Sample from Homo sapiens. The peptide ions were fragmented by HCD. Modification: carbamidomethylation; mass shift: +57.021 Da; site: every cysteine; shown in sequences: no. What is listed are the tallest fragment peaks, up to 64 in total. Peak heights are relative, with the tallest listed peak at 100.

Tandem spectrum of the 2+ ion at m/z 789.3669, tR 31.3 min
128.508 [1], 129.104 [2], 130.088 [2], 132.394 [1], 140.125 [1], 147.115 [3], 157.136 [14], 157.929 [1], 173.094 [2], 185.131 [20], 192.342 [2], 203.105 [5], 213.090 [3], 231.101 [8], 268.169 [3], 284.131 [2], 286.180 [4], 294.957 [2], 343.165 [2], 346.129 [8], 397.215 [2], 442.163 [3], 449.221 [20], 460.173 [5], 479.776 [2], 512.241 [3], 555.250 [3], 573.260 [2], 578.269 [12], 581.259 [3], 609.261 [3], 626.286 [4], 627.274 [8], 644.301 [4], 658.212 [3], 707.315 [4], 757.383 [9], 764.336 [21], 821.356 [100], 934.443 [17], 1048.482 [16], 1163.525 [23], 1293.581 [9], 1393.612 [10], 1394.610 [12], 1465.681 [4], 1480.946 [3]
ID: IATEDNIGGEEGNMK [99%]
Modifications: none
Elemental formula: C63H104N18O27S
Precursor error: +9.7 ppm
Intensity explained: 89%
Source protein: Antizyme inhibitor 1 (AZIN1, O14977)
Protein's organism: Homo sapiens
Fragment matches: y1 +K 147.115, y4 +GNM 449.221, y5 +E 578.269, y6 +E 707.315, y7 +G 764.336, y8 +G 821.356, y9 +I 934.443, y10 +N 1048.482, y11 +D 1163.525, y13 +TE 1393.612, b2 +IA 185.131, b3 +T 286.180, b6 +EDN 644.301, b7 +I 757.383, y1-H2O 129.104, y1-NH3 130.088, y11-H2O²⁺ 573.260, b3-H2O 268.169, b4-H2O 397.215, b5-H2O 512.241, b6-H2O 626.286, b6-NH3 627.274, a2 157.136, int(AT) 173.094, int(TE-CO) 203.105, int(TE-H2O) 213.090, int(TE) 231.101, int(DNI) 343.165, int(TED) 346.129, int(TEDN) 460.173, y13 iso1 1394.610